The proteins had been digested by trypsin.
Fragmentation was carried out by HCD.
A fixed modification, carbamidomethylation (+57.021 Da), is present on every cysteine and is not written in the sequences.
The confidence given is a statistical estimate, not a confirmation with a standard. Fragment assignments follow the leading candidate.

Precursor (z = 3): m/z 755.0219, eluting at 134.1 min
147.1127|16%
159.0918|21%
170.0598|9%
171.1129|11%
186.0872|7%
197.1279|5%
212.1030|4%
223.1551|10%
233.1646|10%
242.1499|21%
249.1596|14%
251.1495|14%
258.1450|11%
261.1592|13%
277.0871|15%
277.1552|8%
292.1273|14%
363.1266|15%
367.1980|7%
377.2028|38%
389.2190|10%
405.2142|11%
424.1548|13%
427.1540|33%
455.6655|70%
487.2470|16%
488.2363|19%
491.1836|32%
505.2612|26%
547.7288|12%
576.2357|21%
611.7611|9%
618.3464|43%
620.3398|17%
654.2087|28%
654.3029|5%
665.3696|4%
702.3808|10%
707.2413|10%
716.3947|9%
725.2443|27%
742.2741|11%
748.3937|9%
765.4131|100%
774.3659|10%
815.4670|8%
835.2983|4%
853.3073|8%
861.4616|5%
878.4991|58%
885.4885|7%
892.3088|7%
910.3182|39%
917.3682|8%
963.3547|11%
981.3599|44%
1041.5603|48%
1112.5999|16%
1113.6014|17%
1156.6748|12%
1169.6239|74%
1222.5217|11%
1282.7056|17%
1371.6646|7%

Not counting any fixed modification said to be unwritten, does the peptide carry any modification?
Yes - oxidation on M1.

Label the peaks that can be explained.
ion	m/z
y1	147.1127
y3	377.2028
y4	505.2612
y5	618.3464
y6	765.4131
y7	878.4991
y8	1041.5603
y9	1112.5999
y10	1169.6239
y11	1282.7056
b2	277.0871
b3	424.1548
b5	654.2087
b6	725.2443
b7	853.3073
b8	910.3182
b9	981.3599
y2-H2O	258.1450
y4-H2O	487.2470
y4-NH3	488.2363
y6-NH3	748.3937
y7-NH3	861.4616
b6-H2O	707.2413
b7-H2O	835.2983
b8-H2O	892.3088
b9-CH4SO	917.3682
b9-H2O	963.3547
internal LG	171.1129
internal QG	186.0872
internal LF-CO	233.1646
internal LQ	242.1499
internal YL-CO	249.1596
internal LF	261.1592
internal YL	277.1552
internal GAY	292.1273
internal FLQ	389.2190
internal LGAY	405.2142
y9 isotope	1113.6014

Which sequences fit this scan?
1) M(ox)EFDDAQGALGAYLFLQTEK (0.99)

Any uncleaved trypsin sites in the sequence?
None were missed.

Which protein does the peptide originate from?
Outer membrane protein beta-barrel domain-containing protein (Bd3340, Q6MI35, Bdellovibrio bacteriovorus), residues 47 to 66.

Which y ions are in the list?
y1, y3, y4, y5, y6, y7, y8, y9, y10 and y11.

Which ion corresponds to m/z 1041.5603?
The identity of the m/z 1041.5603 peak is y8: the last 8 residues (YLFLQTEK), charge 1+.